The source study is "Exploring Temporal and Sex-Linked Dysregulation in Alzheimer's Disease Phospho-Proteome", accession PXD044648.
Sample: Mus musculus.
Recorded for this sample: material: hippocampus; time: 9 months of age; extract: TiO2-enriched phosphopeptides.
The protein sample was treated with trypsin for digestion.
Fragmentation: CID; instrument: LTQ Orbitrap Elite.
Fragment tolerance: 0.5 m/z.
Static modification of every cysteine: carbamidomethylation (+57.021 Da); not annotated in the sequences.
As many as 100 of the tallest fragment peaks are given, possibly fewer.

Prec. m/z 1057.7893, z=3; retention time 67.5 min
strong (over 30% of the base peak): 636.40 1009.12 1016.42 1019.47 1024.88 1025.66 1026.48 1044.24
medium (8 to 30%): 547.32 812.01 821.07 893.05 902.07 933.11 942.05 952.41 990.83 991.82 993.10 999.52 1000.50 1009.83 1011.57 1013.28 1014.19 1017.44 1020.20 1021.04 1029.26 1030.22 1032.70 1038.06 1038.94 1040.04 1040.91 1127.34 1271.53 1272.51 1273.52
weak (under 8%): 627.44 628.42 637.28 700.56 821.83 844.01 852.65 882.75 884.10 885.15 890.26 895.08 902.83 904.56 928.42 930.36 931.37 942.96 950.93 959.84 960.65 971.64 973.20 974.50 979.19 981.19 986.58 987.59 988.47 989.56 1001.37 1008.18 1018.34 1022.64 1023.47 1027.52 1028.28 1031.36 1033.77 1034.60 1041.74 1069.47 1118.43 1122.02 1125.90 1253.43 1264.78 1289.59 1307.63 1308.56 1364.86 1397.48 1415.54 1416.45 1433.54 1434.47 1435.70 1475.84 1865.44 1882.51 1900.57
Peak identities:
ion	m/z
y5	547.32
y9	1016.42
y12 +PGT	1271.53
y12++	636.40
y16++	821.07
y17++ +S(+79.97)	904.56
y18++ +G	933.11
y20++ +PL	1038.06
b8	930.36
b11 +S(+79.97)PL	1307.63
b21++	1127.34
y16-H2O++	812.01
y18-H3PO4++	884.10
b11-H2O	1289.59
b13-H3PO4	1433.54
b17-H3PO4++	902.07
b17-H2O++	942.05
b19-H3PO4++	979.19
b18-H2O++ or b18-NH3++	990.83
y20-H2O++ or b20-H3PO4++	1029.26
precursor-H3PO4+++	1024.88
y9 isotope	1017.44
y12 isotope	1272.51
b11 isotope	1308.56
b13-H3PO4 isotope	1434.47
First choice: EESLAREDS(+79.97)PLGS(+79.97)PGSQPGTPDEQPVFGK (confidence 90%); EES(+79.97)LAREDSPLGS(+79.97)PGSQPGTPDEQPVFGK (confidence 5%)
Chemical formula: C128H201N35O55P2
Calculated mass: 3170.3482 Da
Precursor error: -0.7 ppm
Bonds covered: 9 of 28
Source protein: Ermin (Ermn, Q5EBJ4)
Precursor neutral mass: 3170.346 Da
Order not shown by the fragments: E1-D8, P10-L11, P14-Q17, P18-T20, D22-Q24, P25-K29